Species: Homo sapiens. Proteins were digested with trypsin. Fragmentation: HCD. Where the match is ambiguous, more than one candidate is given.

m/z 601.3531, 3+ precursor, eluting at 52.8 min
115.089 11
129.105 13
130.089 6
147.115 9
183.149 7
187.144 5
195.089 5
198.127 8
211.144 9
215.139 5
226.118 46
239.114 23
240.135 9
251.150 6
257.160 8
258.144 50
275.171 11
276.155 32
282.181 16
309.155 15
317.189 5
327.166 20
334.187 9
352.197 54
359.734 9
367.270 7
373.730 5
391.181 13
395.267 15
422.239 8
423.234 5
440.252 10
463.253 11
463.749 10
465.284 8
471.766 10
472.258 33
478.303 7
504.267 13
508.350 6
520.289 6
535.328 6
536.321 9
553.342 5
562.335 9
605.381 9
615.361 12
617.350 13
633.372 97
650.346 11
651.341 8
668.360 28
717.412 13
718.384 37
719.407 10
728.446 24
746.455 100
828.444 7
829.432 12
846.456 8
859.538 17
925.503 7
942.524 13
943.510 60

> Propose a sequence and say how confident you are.
THLPLALLPQTLLDQ[Deamidated]K
Confidence: 0.99

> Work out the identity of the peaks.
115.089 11 unassigned
129.105 13 unassigned
130.089 6 unassigned
147.115 9 unassigned
183.149 7 internal LP-CO
187.144 5 internal TL-CO
195.089 5 unassigned
198.127 8 unassigned
211.144 9 internal LP
215.139 5 internal TL
226.118 46 internal PQ
239.114 23 b2+
240.135 9 unassigned
251.150 6 internal HL
257.160 8 unassigned
258.144 50 y2-H2O+
275.171 11 unassigned
276.155 32 y2+
282.181 16 internal PLA
309.155 15 internal PQT-H2O
317.189 5 b6++
327.166 20 internal PQT
334.187 9 b3-H2O+
352.197 54 b3+
359.734 9 unassigned
367.270 7 unassigned
373.730 5 b7++
391.181 13 y3+
395.267 15 internal LPLA
422.239 8 unassigned
423.234 5 unassigned
440.252 10 internal LPQT
463.253 11 y8-H2O++
463.749 10 y8-NH3++
465.284 8 unassigned
471.766 10 unassigned
472.258 33 y8++
478.303 7 unassigned
504.267 13 y4+
508.350 6 internal PLALL
520.289 6 y9-NH3++
535.328 6 unassigned
536.321 9 unassigned
553.342 5 unassigned
562.335 9 b5+
605.381 9 a6+
615.361 12 b6-H2O+
617.350 13 y5+
633.372 97 b6+
650.346 11 unassigned
651.341 8 unassigned
668.360 28 internal PQTLLD
717.412 13 y13-NH3++
718.384 37 unassigned
719.407 10 unassigned
728.446 24 b7-H2O+
746.455 100 b7+
828.444 7 y7-H2O+
829.432 12 y7-NH3+
846.456 8 y7+
859.538 17 b8+
925.503 7 y8-H2O+
942.524 13 unassigned
943.510 60 y8+

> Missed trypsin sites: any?
No missed cleavages.

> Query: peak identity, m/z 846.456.
m/z 846.456: y7+, the last 7 residues (QTLLDQK), charge 1+.

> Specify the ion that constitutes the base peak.
The ion b7+ gives the peak at m/z 746.455; it corresponds to the first 7 residues (THLPLAL), charge 1+.

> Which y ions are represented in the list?
y2, y3, y4, y5, y7 and y8.